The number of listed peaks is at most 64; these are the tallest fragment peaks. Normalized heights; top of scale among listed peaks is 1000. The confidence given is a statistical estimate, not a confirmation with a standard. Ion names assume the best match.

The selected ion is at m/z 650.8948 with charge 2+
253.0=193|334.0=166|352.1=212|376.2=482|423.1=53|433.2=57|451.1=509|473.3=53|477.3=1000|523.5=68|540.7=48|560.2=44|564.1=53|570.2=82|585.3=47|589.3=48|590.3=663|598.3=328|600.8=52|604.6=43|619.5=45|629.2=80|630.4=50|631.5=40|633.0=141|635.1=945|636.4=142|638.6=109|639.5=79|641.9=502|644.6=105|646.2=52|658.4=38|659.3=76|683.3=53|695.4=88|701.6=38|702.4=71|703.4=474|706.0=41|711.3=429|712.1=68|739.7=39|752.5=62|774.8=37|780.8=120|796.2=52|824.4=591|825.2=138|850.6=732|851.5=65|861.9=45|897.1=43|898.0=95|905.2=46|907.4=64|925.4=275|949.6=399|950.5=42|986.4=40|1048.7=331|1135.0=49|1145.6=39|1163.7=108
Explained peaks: 376.2: y(1) +K(+229.16), 477.3: y(2) +T, 590.3: y(3) +I, 703.4: y(4) +L, 850.6: y(5) +F, 949.6: y(6) +V, 1048.7: y(7) +V, 1163.7: y(8) +D, 253.0: b(2) +HD, 352.1: b(3) +V, 451.1: b(4) +V, 598.3: b(5) +F, 711.3: b(6) +L, 824.4: b(7) +I, 925.4: b(8) +T, 1145.6: y(8)-H2O, 334.0: b(3)-H2O, 433.2: b(4)-H2O, 907.4: b(8)-H2O, 570.2: a(5), 683.3: a(6), 641.9: parent-H2O^2, 825.2: b(7) isotope, 851.5: y(5) isotope, 950.5: y(6) isotope
Ranked matches:
  HDVVFLITK(+229.16) - firm
Mods: a TMT 6/10/11-plex tag on K9
Molecular formula: C59[13C]4H102N13[15N]O15
Monoisotopic mass: 1299.7754 Da
Precursor error: -0.2 ppm
Matched intensity: 70%
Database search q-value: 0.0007
Organism: Homo sapiens
Order not fixed by the main ion series: none

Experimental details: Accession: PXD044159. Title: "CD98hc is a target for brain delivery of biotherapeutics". The specimen is from Homo sapiens. Peptides were produced with trypsin as the protease. Setup: Orbitrap Fusion, CID. The fragment scans are low resolution (about ±0.5 m/z).